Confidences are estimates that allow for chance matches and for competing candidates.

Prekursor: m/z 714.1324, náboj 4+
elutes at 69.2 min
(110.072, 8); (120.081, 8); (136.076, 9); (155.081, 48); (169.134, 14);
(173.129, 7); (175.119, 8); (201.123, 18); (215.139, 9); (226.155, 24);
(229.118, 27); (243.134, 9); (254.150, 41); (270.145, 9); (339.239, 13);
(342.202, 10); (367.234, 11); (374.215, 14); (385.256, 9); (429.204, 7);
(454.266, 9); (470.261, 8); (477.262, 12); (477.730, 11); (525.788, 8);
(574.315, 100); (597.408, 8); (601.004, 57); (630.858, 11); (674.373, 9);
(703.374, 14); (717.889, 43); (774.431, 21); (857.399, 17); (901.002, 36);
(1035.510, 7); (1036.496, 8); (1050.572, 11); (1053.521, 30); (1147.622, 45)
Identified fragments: 175.119 y1 +R; 374.215 y3 +AQ; 703.374 y6 +LTD; 477.262 y8^2+ +HL; 1050.572 y9 +P; 525.788 y9^2+; 1147.622 y10 +P; 574.315 y10^2+; 630.858 y11^2+ +I; 674.373 y12^2+ +S; 717.889 y13^2+ +S; 774.431 y14^2+ +I; 901.002 y17^2+ +PGV; 601.004 y17^3+; 229.118 b2 +VE; 342.202 b3 +I; 470.261 b4 +Q; 857.399 b8; 1053.521 b10 +PV; 1035.510 b10-18; 1036.496 b10-17; 201.123 a2; 155.081 int. GP; 215.139 int. LT; 243.134 int. EI; 254.150 int. GPV; 367.234 int. PGVI; 454.266 int. PGVIS; 110.072 H immonium
Peptide matches: {"VEIQTDNGPVPGVISSIPPHLLTDAQR": "very strong"}
Modified residues: none | Calculated monoisotopic mass: 2852.5032 Da | Share of listed intensity explained: 84% | Bonds covered: 15 of 26 | From protein: Putative aminopeptidase YtoP (ytoP, O34924) | Species: Bacillus subtilis

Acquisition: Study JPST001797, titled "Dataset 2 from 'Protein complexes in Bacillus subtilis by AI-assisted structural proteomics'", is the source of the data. The sample under study is from Bacillus subtilis subsp. subtilis str. 168. Experimental condition: strain: 168; material: cell debris (insoluble fraction); treatment: in-cell crosslinking with DSSO; fraction: SCX 1, SEC 6. Protein cleavage by trypsin. Mass spectrometer used: Q Exactive HF.